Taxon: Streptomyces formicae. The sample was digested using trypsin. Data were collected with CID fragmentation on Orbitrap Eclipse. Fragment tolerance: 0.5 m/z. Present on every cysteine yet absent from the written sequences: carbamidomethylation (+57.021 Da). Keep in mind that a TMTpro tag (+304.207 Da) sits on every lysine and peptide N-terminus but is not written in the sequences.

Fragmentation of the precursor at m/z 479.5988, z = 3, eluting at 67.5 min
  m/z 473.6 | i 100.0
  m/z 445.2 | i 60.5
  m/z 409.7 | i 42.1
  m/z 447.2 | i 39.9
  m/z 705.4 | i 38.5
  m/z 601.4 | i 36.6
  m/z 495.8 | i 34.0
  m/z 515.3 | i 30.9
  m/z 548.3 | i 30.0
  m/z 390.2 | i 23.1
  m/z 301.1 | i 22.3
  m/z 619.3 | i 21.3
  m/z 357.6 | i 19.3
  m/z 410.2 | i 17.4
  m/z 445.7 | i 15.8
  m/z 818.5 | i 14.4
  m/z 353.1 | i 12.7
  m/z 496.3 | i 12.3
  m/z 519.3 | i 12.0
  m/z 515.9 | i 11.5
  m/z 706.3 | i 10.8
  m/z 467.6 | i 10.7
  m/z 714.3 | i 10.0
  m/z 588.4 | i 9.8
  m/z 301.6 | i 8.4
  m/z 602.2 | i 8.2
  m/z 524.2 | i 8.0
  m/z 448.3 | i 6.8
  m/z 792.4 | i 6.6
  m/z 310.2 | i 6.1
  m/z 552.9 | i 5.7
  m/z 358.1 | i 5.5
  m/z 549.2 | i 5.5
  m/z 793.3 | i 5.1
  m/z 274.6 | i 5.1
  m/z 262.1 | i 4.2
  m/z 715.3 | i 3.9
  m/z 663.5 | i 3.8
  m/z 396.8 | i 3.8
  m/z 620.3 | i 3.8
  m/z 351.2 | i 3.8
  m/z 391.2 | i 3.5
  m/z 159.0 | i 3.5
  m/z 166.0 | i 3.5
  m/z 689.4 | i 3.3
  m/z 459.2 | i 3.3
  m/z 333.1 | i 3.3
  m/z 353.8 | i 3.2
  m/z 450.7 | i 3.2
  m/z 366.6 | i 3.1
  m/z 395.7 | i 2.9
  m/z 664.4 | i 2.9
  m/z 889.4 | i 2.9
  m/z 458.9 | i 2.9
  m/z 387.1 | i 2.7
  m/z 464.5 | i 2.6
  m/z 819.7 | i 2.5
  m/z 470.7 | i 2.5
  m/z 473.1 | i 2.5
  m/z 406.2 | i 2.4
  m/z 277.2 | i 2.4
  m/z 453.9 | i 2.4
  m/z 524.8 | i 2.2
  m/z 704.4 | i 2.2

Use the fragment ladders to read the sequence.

Converting the precursor at m/z 479.5988 (3+) to neutral mass gives 1435.775 Da.

y series, C-terminal residue first, counted from water plus a proton (19.018):
y2 262.1: +243.1 = a gap that may be D + Q, or E + N, or G + W, or R + S (this step gives no order)
y3 333.1: +71.0 = A
y4 390.2: +57.1 = G
y5 447.2: +57.0 = G
y6 548.3: +101.1 = T
y7 619.3: +71.0 = A
From: last y ion; to: whole peptide (MH+); difference: 817.5 = unidentified residues

The b ladder begins at 1.007 (a proton) and is read from the N-terminus:
b2 519.3: +518.3 = a gap that may be D + V, or L/I + T, after taking off the terminal +304.21 (this step gives no order)
b3 705.4: +186.1 = W
b4 818.5: +113.1 = L/I
b5 889.4: +70.9 = A

Putting the steps together: [gap 518.3]WLATGGA[gap 243.1]. This is not a full sequence. L is written for L/I.

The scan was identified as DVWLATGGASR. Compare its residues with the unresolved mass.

518.3: (+304.21)-DV, 518.303 by calculation
243.1: SR, 243.133 by calculation
The peptide's calculated mass is 1435.774 Da.

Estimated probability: 0.99
Annotation: y2 at 262.1 | y3 at 333.1 | y4 at 390.2 | y5 at 447.2 | y6 at 548.3 | y6++ at 274.6 | y7 at 619.3 | y7++ at 310.2 | y8++ at 366.6 | b2 at 519.3 | b3 at 705.4 | b3++ at 353.1 | b4 at 818.5 | b4++ at 409.7 | b5 at 889.4 | b5++ at 445.2 | b6++ at 495.8 | b7++ at 524.2 | b8++ at 552.9 | b9++ at 588.4 | y7-H2O++ at 301.1 | y8-H2O at 714.3 | y8-H2O++ at 357.6 | b7-H2O++ at 515.3 | prec-H2O+++ at 473.6 | W immonium at 159.0 | y4 13C at 391.2 | y5 13C at 448.3 | y6 13C at 549.2 | y7 13C at 620.3 | b3 13C at 706.3 | y8-H2O 13C at 715.3